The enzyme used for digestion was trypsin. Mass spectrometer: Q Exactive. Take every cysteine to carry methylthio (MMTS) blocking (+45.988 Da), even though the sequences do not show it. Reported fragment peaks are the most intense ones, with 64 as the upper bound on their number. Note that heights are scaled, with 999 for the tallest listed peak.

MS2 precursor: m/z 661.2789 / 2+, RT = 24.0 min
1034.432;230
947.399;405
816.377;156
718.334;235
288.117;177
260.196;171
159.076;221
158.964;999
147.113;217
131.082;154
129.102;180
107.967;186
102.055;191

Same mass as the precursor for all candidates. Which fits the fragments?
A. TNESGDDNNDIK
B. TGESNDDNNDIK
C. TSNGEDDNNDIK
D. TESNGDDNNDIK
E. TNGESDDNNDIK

B, which is TGESNDDNNDIK.

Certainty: 0.99
Interpreted peaks: 102.055 imm. E | 129.102 y1-H2O | 131.082 a2 | 147.113 y1 | 159.076 b2 | 260.196 y2 | 288.117 b3 | 718.334 y6 | 947.399 y8 | 1034.432 y9